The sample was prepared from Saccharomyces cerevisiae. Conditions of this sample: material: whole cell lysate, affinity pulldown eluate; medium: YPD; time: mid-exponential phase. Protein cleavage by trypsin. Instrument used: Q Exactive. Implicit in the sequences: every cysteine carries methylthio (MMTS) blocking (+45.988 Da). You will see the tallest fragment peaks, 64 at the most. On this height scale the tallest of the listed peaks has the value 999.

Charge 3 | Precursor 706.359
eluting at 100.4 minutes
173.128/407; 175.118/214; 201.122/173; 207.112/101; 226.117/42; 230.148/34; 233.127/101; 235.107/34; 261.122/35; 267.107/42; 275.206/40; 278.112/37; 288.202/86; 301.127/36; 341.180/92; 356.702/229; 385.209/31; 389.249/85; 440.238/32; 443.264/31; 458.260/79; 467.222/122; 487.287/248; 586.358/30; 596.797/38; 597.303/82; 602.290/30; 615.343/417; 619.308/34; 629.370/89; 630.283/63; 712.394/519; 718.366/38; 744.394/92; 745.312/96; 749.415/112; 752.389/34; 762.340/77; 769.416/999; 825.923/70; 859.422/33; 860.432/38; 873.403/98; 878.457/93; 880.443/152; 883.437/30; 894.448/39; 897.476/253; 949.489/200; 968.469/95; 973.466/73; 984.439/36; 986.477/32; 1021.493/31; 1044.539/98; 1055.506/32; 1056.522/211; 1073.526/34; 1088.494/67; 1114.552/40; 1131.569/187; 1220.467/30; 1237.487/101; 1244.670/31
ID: SLEHYDKLSFQGPPETLR, probability 99%
Modified residues: none
Elemental formula: C95H145N25O30
Monoisotopic mass: 2116.0589 Da
Explained intensity: 70%
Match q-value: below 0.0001
Source protein: Eukaryotic translation initiation factor 3 subunit C (NIP1, P32497)
Position in protein: 655-672
Species: Saccharomyces cerevisiae
Neutral mass: 2116.055 Da
Assigned peaks:
173.128/407 <a_2>; 175.118/214 <y_1>; 201.122/173 <b_2>; 207.112/101 <SF-CO internal>; 226.117/42 <?>; 230.148/34 <?>; 233.127/101 <?>; 235.107/34 <SF internal>; 261.122/35 <?>; 267.107/42 <EH internal>; 275.206/40 <?>; 278.112/37 <?>; 288.202/86 <y_2>; 301.127/36 <HY internal>; 341.180/92 <?>; 356.702/229 <y_6²⁺>; 385.209/31 <y_7²⁺>; 389.249/85 <y_3>; 440.238/32 <y_8-H2O²⁺>; 443.264/31 <?>; 458.260/79 <?>; 467.222/122 <b_4>; 487.287/248 <?>; 586.358/30 <?>; 596.797/38 <?>; 597.303/82 <?>; 602.290/30 <b_10-NH3²⁺>; 615.343/417 <y_5>; 619.308/34 <?>; 629.370/89 <?>; 630.283/63 <b_5>; 712.394/519 <y_6>; 718.366/38 <?>; 744.394/92 <y_13²⁺>; 745.312/96 <b_6>; 749.415/112 <?>; 752.389/34 <y_7-NH3>; 762.340/77 <?>; 769.416/999 <y_7>; 825.923/70 <y_14²⁺>; 859.422/33 <?>; 860.432/38 <?>; 873.403/98 <b_7>; 878.457/93 <?>; 880.443/152 <y_8-NH3>; 883.437/30 <?>; 894.448/39 <y_15²⁺>; 897.476/253 <y_8>; 949.489/200 <?>; 968.469/95 <b_8-H2O>; 973.466/73 <?>; 984.439/36 <?>; 986.477/32 <b_8>; 1021.493/31 <?>; 1044.539/98 <y_9>; 1055.506/32 <b_9-H2O>; 1056.522/211 <?>; 1073.526/34 <b_9>; 1088.494/67 <?>; 1114.552/40 <y_10-NH3>; 1131.569/187 <y_10>; 1220.467/30 <?>; 1237.487/101 <?>; 1244.670/31 <y_11>